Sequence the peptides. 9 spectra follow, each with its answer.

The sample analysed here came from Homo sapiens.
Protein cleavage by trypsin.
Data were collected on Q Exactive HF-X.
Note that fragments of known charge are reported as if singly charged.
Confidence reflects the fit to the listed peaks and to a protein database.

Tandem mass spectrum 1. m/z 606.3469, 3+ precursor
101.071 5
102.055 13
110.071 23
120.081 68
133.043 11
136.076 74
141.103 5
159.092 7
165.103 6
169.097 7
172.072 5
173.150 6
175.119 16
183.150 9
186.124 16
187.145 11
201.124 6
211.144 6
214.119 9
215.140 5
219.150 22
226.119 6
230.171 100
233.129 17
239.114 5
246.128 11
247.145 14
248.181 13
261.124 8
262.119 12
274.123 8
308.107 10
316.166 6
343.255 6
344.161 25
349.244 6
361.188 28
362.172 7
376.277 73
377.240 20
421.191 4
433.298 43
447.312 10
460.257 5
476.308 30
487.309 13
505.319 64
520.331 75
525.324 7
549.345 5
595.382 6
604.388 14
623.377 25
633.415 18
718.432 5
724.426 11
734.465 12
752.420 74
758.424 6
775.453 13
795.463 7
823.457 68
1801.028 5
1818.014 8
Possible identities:
1) (tmt)-FVFEAPYTLSGK(tmt) [99%]
Peak assignments:
101.071 5 ?
102.055 13 Imm-E
110.071 23 ?
120.081 68 Imm-F
133.043 11 ?
136.076 74 Imm-Y
141.103 5 int. AP-CO
159.092 7 ?
165.103 6 ?
169.097 7 int. AP
172.072 5 ?
173.150 6 ?
175.119 16 ?
183.150 9 ?
186.124 16 ?
187.145 11 int. TL-CO
201.124 6 int. LS
211.144 6 ?
214.119 9 ?
215.140 5 int. TL
219.150 22 int. VF-CO
226.119 6 ?
230.171 100 tag ion
233.129 17 int. PY-CO
239.114 5 ?
246.128 11 ?
247.145 14 int. VF
248.181 13 ?
261.124 8 int. PY
262.119 12 ?
274.123 8 ?
308.107 10 ?
316.166 6 ?
343.255 6 ?
344.161 25 int. PYT-H2O
349.244 6 a1
361.188 28 ?
362.172 7 int. PYT
376.277 73 y1
377.240 20 b1
421.191 4 ?
433.298 43 y2
447.312 10 ?
460.257 5 ?
476.308 30 b2
487.309 13 ?
505.319 64 ?
520.331 75 y3
525.324 7 ?
549.345 5 ?
595.382 6 a3
604.388 14 ?
623.377 25 b3
633.415 18 y4
718.432 5 ?
724.426 11 a4
734.465 12 y5
752.420 74 b4
758.424 6 ?
775.453 13 ?
795.463 7 a5
823.457 68 b5
1801.028 5 ?
1818.014 8 ?

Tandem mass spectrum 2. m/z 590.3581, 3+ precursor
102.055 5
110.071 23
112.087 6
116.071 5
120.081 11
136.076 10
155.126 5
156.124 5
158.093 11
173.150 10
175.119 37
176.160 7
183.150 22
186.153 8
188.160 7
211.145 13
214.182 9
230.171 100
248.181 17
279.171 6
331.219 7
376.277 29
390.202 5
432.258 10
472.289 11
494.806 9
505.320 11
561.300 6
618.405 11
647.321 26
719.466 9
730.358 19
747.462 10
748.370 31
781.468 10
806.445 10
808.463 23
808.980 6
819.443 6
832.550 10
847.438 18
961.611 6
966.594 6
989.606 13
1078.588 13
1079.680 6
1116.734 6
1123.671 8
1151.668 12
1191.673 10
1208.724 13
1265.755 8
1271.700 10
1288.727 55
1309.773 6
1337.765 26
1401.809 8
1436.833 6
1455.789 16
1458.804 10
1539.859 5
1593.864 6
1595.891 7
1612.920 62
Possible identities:
1) (tmt)-C(cam)K(tmt)LQYLEK(tmt) [90%]
Peak assignments:
102.055 5 Imm-E
110.071 23 ?
112.087 6 ?
116.071 5 ?
120.081 11 ?
136.076 10 Imm-Y
155.126 5 ?
156.124 5 ?
158.093 11 ?
173.150 10 ?
175.119 37 ?
176.160 7 ?
183.150 22 ?
186.153 8 ?
188.160 7 ?
211.145 13 ?
214.182 9 ?
230.171 100 tag ion
248.181 17 ?
279.171 6 ?
331.219 7 ?
376.277 29 y1
390.202 5 b1
432.258 10 ?
472.289 11 ?
494.806 9 b4++
505.320 11 y2
561.300 6 ?
618.405 11 y3
647.321 26 ?
719.466 9 a2
730.358 19 ?
747.462 10 b2
748.370 31 ?
781.468 10 y4
806.445 10 ?
808.463 23 ?
808.980 6 ?
819.443 6 ?
832.550 10 a3
847.438 18 ?
961.611 6 ?
966.594 6 ?
989.606 13 ?
1078.588 13 ?
1079.680 6 ?
1116.734 6 ?
1123.671 8 a5
1151.668 12 b5
1191.673 10 ?
1208.724 13 ?
1265.755 8 ?
1271.700 10 ?
1288.727 55 ?
1309.773 6 ?
1337.765 26 ?
1401.809 8 ?
1436.833 6 ?
1455.789 16 ?
1458.804 10 ?
1539.859 5 ?
1593.864 6 ?
1595.891 7 ?
1612.920 62 ?

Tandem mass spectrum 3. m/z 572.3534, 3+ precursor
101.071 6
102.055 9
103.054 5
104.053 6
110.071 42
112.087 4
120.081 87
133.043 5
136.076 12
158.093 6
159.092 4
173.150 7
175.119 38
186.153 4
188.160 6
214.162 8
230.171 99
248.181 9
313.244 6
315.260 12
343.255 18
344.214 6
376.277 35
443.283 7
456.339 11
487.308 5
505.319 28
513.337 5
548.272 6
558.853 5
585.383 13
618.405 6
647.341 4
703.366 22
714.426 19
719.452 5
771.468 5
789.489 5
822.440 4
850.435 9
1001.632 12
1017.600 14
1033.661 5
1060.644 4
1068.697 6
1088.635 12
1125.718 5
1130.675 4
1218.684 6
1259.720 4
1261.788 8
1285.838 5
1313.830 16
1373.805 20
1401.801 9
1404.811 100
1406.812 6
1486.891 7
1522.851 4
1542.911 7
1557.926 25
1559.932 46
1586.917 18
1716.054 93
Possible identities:
1) (tmt)-ILEELQK(tmt)VER [90%]
Peak assignments:
101.071 6 Imm-Q
102.055 9 Imm-E
103.054 5 ?
104.053 6 ?
110.071 42 ?
112.087 4 Imm-R-NH3
120.081 87 ?
133.043 5 ?
136.076 12 ?
158.093 6 y1-NH3
159.092 4 ?
173.150 7 ?
175.119 38 y1
186.153 4 ?
188.160 6 ?
214.162 8 ?
230.171 99 tag ion
248.181 9 ?
313.244 6 ?
315.260 12 a1
343.255 18 b1
344.214 6 ?
376.277 35 ?
443.283 7 ?
456.339 11 b2
487.308 5 ?
505.319 28 ?
513.337 5 ?
548.272 6 ?
558.853 5 ?
585.383 13 b3
618.405 6 ?
647.341 4 ?
703.366 22 ?
714.426 19 b4
719.452 5 ?
771.468 5 ?
789.489 5 ?
822.440 4 ?
850.435 9 ?
1001.632 12 y6
1017.600 14 ?
1033.661 5 ?
1060.644 4 ?
1068.697 6 ?
1088.635 12 ?
1125.718 5 ?
1130.675 4 y7
1218.684 6 ?
1259.720 4 y8
1261.788 8 ?
1285.838 5 ?
1313.830 16 ?
1373.805 20 ?
1401.801 9 ?
1404.811 100 ?
1406.812 6 ?
1486.891 7 ?
1522.851 4 ?
1542.911 7 ?
1557.926 25 ?
1559.932 46 ?
1586.917 18 ?
1716.054 93 ?

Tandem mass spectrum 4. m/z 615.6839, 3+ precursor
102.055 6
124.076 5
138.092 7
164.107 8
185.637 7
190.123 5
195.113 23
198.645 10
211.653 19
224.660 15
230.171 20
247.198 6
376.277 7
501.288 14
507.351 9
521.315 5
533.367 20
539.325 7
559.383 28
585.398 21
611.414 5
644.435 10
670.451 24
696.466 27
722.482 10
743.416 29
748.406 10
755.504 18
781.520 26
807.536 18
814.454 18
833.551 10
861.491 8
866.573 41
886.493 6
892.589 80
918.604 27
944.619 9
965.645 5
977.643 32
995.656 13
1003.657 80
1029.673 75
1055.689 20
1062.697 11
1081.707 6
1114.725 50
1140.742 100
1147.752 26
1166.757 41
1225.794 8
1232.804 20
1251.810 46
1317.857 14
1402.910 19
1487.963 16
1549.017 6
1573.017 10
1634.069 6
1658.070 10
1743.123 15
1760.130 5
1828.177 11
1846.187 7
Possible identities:
1) (tmt)-EAALEAAVLNK(tmt)EE [90%]
Peak assignments:
102.055 6 Imm-E
124.076 5 ?
138.092 7 ?
164.107 8 ?
185.637 7 ?
190.123 5 ?
195.113 23 ?
198.645 10 ?
211.653 19 ?
224.660 15 ?
230.171 20 tag ion
247.198 6 ?
376.277 7 ?
501.288 14 b3
507.351 9 ?
521.315 5 ?
533.367 20 ?
539.325 7 ?
559.383 28 ?
585.398 21 ?
611.414 5 ?
644.435 10 ?
670.451 24 ?
696.466 27 ?
722.482 10 ?
743.416 29 b5
748.406 10 y4
755.504 18 ?
781.520 26 ?
807.536 18 ?
814.454 18 b6
833.551 10 ?
861.491 8 y5
866.573 41 ?
886.493 6 ?
892.589 80 ?
918.604 27 ?
944.619 9 ?
965.645 5 ?
977.643 32 ?
995.656 13 ?
1003.657 80 ?
1029.673 75 ?
1055.689 20 ?
1062.697 11 ?
1081.707 6 ?
1114.725 50 ?
1140.742 100 ?
1147.752 26 ?
1166.757 41 ?
1225.794 8 ?
1232.804 20 ?
1251.810 46 ?
1317.857 14 ?
1402.910 19 ?
1487.963 16 ?
1549.017 6 ?
1573.017 10 ?
1634.069 6 ?
1658.070 10 ?
1743.123 15 ?
1760.130 5 ?
1828.177 11 ?
1846.187 7 ?

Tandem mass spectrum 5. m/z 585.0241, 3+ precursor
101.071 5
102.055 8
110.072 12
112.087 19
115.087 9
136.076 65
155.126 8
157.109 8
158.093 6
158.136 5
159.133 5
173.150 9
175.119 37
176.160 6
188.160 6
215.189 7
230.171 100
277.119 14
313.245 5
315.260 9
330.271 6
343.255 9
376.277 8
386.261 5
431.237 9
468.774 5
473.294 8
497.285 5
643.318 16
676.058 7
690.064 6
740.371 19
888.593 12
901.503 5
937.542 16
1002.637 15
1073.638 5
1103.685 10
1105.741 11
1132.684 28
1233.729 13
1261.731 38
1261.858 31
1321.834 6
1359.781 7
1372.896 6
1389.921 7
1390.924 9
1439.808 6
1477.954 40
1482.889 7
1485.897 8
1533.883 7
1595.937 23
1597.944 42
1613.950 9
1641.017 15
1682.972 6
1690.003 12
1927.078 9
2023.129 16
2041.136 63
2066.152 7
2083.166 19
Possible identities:
1) (ac)-AYSQGGGK(tmt)K(tmt)K(tmt) [90%]
Peak assignments:
101.071 5 Imm-Q
102.055 8 ?
110.072 12 ?
112.087 19 ?
115.087 9 ?
136.076 65 Imm-Y
155.126 8 ?
157.109 8 ?
158.093 6 ?
158.136 5 ?
159.133 5 ?
173.150 9 ?
175.119 37 ?
176.160 6 ?
188.160 6 ?
215.189 7 ?
230.171 100 tag ion
277.119 14 b2
313.245 5 ?
315.260 9 ?
330.271 6 ?
343.255 9 ?
376.277 8 y1
386.261 5 ?
431.237 9 ?
468.774 5 ?
473.294 8 ?
497.285 5 ?
643.318 16 ?
676.058 7 ?
690.064 6 ?
740.371 19 ?
888.593 12 ?
901.503 5 ?
937.542 16 ?
1002.637 15 ?
1073.638 5 ?
1103.685 10 ?
1105.741 11 ?
1132.684 28 ?
1233.729 13 ?
1261.731 38 ?
1261.858 31 y6
1321.834 6 ?
1359.781 7 b9-H2O
1372.896 6 y7-NH3
1389.921 7 y7
1390.924 9 y7 13C
1439.808 6 ?
1477.954 40 ?
1482.889 7 ?
1485.897 8 ?
1533.883 7 ?
1595.937 23 ?
1597.944 42 ?
1613.950 9 ?
1641.017 15 ?
1682.972 6 ?
1690.003 12 ?
1927.078 9 ?
2023.129 16 ?
2041.136 63 ?
2066.152 7 ?
2083.166 19 ?

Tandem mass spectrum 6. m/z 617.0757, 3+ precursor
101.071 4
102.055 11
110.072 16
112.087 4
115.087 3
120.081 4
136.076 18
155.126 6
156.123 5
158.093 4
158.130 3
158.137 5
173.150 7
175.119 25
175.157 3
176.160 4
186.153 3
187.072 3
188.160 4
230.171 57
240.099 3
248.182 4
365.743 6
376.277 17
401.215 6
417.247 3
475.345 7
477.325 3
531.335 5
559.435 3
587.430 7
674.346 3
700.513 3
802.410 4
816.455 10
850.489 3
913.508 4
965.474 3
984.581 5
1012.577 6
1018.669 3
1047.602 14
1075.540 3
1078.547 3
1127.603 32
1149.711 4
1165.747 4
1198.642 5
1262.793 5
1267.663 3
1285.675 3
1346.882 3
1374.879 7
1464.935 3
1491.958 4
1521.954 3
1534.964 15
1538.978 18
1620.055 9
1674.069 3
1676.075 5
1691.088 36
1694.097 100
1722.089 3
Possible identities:
1) (tmt)-K(tmt)IMGK(tmt)EVK(tmt) [90%]
Peak assignments:
101.071 4 ?
102.055 11 Imm-E
110.072 16 ?
112.087 4 ?
115.087 3 ?
120.081 4 ?
136.076 18 ?
155.126 6 ?
156.123 5 ?
158.093 4 ?
158.130 3 ?
158.137 5 ?
173.150 7 ?
175.119 25 ?
175.157 3 ?
176.160 4 ?
186.153 3 ?
187.072 3 ?
188.160 4 ?
230.171 57 tag ion
240.099 3 ?
248.182 4 ?
365.743 6 ?
376.277 17 y1
401.215 6 ?
417.247 3 ?
475.345 7 y2
477.325 3 ?
531.335 5 ?
559.435 3 a1
587.430 7 b1
674.346 3 ?
700.513 3 b2
802.410 4 ?
816.455 10 ?
850.489 3 ?
913.508 4 ?
965.474 3 ?
984.581 5 ?
1012.577 6 ?
1018.669 3 y5
1047.602 14 ?
1075.540 3 ?
1078.547 3 ?
1127.603 32 ?
1149.711 4 y6
1165.747 4 ?
1198.642 5 ?
1262.793 5 y7
1267.663 3 ?
1285.675 3 ?
1346.882 3 a6
1374.879 7 b6
1464.935 3 ?
1491.958 4 ?
1521.954 3 ?
1534.964 15 ?
1538.978 18 ?
1620.055 9 ?
1674.069 3 ?
1676.075 5 ?
1691.088 36 ?
1694.097 100 ?
1722.089 3 ?

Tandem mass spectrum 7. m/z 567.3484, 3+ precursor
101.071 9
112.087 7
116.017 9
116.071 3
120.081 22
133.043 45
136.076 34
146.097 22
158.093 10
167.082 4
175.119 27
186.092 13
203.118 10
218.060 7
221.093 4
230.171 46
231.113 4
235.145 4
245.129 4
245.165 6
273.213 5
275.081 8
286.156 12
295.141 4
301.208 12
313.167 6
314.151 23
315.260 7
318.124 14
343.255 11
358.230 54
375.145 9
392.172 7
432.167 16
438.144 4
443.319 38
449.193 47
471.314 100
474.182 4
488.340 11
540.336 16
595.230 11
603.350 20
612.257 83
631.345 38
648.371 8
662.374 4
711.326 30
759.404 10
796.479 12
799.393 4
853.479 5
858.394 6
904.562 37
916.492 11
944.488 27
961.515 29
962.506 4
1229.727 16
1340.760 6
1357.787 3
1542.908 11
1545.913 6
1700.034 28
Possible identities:
1) (tmt)-IQPLDVC(cam)IK(tmt)R [90%]
Peak assignments:
101.071 9 Imm-Q
112.087 7 Imm-R-NH3
116.017 9 ?
116.071 3 ?
120.081 22 ?
133.043 45 Imm-C(cam)
136.076 34 ?
146.097 22 ?
158.093 10 y1-NH3
167.082 4 ?
175.119 27 y1
186.092 13 ?
203.118 10 ?
218.060 7 ?
221.093 4 ?
230.171 46 tag ion
231.113 4 ?
235.145 4 ?
245.129 4 ?
245.165 6 ?
273.213 5 ?
275.081 8 ?
286.156 12 ?
295.141 4 ?
301.208 12 ?
313.167 6 ?
314.151 23 ?
315.260 7 a1
318.124 14 ?
343.255 11 b1
358.230 54 ?
375.145 9 ?
392.172 7 ?
432.167 16 ?
438.144 4 ?
443.319 38 a2
449.193 47 ?
471.314 100 b2
474.182 4 ?
488.340 11 ?
540.336 16 ?
595.230 11 ?
603.350 20 ?
612.257 83 ?
631.345 38 ?
648.371 8 ?
662.374 4 ?
711.326 30 ?
759.404 10 ?
796.479 12 b5
799.393 4 ?
853.479 5 ?
858.394 6 ?
904.562 37 y5
916.492 11 ?
944.488 27 ?
961.515 29 ?
962.506 4 ?
1229.727 16 y8
1340.760 6 y9-NH3
1357.787 3 y9
1542.908 11 ?
1545.913 6 ?
1700.034 28 parent

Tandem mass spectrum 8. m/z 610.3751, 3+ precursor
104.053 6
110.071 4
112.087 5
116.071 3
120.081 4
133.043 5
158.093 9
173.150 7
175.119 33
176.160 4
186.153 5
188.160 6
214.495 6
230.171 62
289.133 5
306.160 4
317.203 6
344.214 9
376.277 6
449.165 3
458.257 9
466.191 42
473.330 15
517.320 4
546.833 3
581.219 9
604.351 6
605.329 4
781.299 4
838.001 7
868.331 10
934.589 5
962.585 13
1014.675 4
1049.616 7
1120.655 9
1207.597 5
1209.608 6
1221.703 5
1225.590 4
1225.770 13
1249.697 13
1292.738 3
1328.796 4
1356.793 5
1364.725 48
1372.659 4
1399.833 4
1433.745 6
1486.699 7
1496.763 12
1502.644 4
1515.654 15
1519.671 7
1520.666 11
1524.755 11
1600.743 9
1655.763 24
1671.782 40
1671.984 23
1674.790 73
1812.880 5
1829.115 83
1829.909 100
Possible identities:
1) (tmt)-SLSSPGGPSK(tmt)PK(tmt) [90%]
Peak assignments:
104.053 6 ?
110.071 4 ?
112.087 5 ?
116.071 3 ?
120.081 4 ?
133.043 5 ?
158.093 9 ?
173.150 7 ?
175.119 33 ?
176.160 4 ?
186.153 5 ?
188.160 6 ?
214.495 6 ?
230.171 62 tag ion
289.133 5 ?
306.160 4 ?
317.203 6 b1
344.214 9 ?
376.277 6 y1
449.165 3 ?
458.257 9 ?
466.191 42 ?
473.330 15 y2
517.320 4 b3
546.833 3 ?
581.219 9 ?
604.351 6 b4
605.329 4 ?
781.299 4 ?
838.001 7 ?
868.331 10 ?
934.589 5 ?
962.585 13 ?
1014.675 4 y5
1049.616 7 ?
1120.655 9 ?
1207.597 5 ?
1209.608 6 ?
1221.703 5 ?
1225.590 4 ?
1225.770 13 y8
1249.697 13 ?
1292.738 3 ?
1328.796 4 a10
1356.793 5 b10
1364.725 48 ?
1372.659 4 ?
1399.833 4 y10
1433.745 6 ?
1486.699 7 ?
1496.763 12 ?
1502.644 4 ?
1515.654 15 ?
1519.671 7 ?
1520.666 11 ?
1524.755 11 ?
1600.743 9 ?
1655.763 24 ?
1671.782 40 ?
1671.984 23 ?
1674.790 73 ?
1812.880 5 ?
1829.115 83 parent
1829.909 100 ?

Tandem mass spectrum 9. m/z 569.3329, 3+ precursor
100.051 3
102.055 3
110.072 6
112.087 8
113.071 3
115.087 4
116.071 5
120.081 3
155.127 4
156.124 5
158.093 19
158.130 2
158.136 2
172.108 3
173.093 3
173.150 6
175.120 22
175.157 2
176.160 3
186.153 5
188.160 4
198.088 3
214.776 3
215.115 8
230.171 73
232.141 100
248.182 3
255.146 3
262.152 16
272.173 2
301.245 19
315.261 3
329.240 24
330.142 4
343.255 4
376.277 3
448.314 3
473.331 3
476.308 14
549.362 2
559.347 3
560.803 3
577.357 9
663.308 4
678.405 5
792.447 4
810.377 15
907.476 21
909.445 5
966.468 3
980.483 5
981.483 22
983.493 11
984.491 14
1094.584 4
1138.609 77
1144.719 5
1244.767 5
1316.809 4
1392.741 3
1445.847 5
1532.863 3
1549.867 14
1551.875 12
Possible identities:
1) (tmt)-LQSK(tmt)VETAESR [90%]
Peak assignments:
100.051 3 ?
102.055 3 Imm-E
110.072 6 ?
112.087 8 Imm-R-NH3
113.071 3 ?
115.087 4 ?
116.071 5 ?
120.081 3 ?
155.127 4 ?
156.124 5 ?
158.093 19 y1-NH3
158.130 2 ?
158.136 2 ?
172.108 3 ?
173.093 3 ?
173.150 6 ?
175.120 22 y1
175.157 2 ?
176.160 3 ?
186.153 5 ?
188.160 4 ?
198.088 3 ?
214.776 3 ?
215.115 8 ?
230.171 73 tag ion
232.141 100 ?
248.182 3 ?
255.146 3 ?
262.152 16 y2
272.173 2 ?
301.245 19 ?
315.261 3 a1
329.240 24 ?
330.142 4 ?
343.255 4 b1
376.277 3 ?
448.314 3 ?
473.331 3 ?
476.308 14 ?
549.362 2 ?
559.347 3 ?
560.803 3 ?
577.357 9 ?
663.308 4 ?
678.405 5 ?
792.447 4 ?
810.377 15 ?
907.476 21 ?
909.445 5 ?
966.468 3 ?
980.483 5 ?
981.483 22 ?
983.493 11 ?
984.491 14 ?
1094.584 4 ?
1138.609 77 ?
1144.719 5 ?
1244.767 5 b7
1316.809 4 ?
1392.741 3 ?
1445.847 5 ?
1532.863 3 ?
1549.867 14 ?
1551.875 12 ?